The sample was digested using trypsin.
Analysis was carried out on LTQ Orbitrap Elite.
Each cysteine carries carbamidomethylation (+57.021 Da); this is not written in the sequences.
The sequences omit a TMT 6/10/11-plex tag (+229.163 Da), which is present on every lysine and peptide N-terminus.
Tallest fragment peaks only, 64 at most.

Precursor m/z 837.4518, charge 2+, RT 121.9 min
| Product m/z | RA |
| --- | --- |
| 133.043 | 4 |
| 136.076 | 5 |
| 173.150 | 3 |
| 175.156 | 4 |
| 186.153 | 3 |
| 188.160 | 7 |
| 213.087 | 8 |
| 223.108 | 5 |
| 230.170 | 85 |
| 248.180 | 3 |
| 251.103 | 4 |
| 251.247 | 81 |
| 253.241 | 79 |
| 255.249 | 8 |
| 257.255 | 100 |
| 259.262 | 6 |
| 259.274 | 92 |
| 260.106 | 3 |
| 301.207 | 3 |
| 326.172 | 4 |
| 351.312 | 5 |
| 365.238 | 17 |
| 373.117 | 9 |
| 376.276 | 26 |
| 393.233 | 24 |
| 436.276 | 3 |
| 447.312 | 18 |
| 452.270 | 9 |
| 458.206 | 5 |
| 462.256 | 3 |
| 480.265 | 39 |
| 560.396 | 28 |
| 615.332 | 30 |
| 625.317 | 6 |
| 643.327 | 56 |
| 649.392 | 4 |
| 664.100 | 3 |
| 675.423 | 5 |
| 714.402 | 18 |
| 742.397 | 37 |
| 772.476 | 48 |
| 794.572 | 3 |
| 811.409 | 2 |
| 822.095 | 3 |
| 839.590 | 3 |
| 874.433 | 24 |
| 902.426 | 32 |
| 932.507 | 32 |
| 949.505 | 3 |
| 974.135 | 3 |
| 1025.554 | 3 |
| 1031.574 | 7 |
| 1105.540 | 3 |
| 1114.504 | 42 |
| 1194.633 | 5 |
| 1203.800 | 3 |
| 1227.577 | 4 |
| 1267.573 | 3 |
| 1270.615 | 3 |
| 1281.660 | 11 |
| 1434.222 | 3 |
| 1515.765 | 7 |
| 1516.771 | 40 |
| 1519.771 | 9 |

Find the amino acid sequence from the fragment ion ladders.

A neutral mass of 1672.889 Da follows from the precursor at m/z 837.4518 with charge 2+.

y ladder as read from the C-terminus, with water plus a proton (19.018) as the base:
y1 376.276: +357.258 = K(+229.16)
y2 447.312: +71.036 = A
y3 560.396: +113.084 = L/I
y4 675.423: +115.027 = D
y5 772.476: +97.053 = P
y6 932.507: +160.031 = C(+57.02)
y7 1031.574: +99.067 = V
y8 1194.633: +163.059 = Y
y9 1281.660: +87.027 = S
Mass difference, last y ion to MH+: 392.24 = Y with the terminal +229.16

b series, read from the N-terminus, beginning at a proton (1.007):
b1 393.233: +392.226 = Y with the terminal +229.16
b2 480.265: +87.032 = S
b3 643.327: +163.062 = Y
b4 742.397: +99.070 = V
b5 902.426: +160.029 = C(+57.02)
b7 1114.504: +212.078 = possibly D + P (order not shown)
From: last b ion; to: whole peptide (MH+ - H2O); difference: 541.38 = a stretch of undetermined residues

This spectrum was matched to YSYVCPDIAK, which has a computed mass of 1672.890 Da. Note that the steps do not separate L from I.

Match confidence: 0.99
Assigned peaks: 376.276 y1; 447.312 y2; 560.396 y3; 675.423 y4; 772.476 y5; 932.507 y6; 1031.574 y7; 1194.633 y8; 1281.660 y9; 393.233 b1; 480.265 b2; 643.327 b3; 742.397 b4; 902.426 b5; 1114.504 b7; 462.256 b2-H2O; 625.317 b3-H2O; 365.238 a1; 452.270 a2; 615.332 a3; 714.402 a4; 874.433 a5; 213.087 PD internal; 223.108 SY-CO internal; 251.103 SY internal; 260.106 VC internal; 326.172 PDI internal; 373.117 CPD internal; 133.043 C(cam) immonium; 136.076 Y immonium; 230.170 whole tag